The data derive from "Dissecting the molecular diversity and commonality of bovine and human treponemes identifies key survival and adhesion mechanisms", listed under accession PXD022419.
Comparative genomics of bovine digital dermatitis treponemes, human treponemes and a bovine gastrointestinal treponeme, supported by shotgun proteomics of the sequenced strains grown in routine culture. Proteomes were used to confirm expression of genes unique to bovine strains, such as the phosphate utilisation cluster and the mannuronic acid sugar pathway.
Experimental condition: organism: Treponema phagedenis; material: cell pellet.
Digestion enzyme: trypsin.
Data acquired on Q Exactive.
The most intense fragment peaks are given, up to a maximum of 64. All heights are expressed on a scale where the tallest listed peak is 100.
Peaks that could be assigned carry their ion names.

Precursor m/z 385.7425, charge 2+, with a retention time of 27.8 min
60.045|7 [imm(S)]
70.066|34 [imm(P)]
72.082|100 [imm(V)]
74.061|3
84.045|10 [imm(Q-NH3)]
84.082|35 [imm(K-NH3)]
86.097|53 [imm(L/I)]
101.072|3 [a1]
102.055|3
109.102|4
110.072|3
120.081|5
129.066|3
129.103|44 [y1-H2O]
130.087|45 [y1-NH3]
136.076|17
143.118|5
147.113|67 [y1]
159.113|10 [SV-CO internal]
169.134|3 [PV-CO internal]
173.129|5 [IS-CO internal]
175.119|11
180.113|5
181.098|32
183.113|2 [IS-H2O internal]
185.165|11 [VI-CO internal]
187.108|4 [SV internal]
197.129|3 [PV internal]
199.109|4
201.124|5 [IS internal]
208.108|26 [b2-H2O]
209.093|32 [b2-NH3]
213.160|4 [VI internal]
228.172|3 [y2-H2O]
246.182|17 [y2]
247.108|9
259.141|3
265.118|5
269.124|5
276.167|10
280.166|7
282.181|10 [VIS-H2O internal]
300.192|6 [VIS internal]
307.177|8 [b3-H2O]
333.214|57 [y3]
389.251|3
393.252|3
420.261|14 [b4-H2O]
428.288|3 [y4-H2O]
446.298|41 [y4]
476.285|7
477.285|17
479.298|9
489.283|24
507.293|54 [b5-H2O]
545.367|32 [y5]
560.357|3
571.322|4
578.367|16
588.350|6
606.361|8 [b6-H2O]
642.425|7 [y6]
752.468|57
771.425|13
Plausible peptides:
1) QPVISVK (prob. 0.99)
PTMs: none
Chemical formula: C35H63N9O10
Calculated mass: 769.4698 Da
Cleavages seen: 6 of 6
Neutral mass: 769.470 Da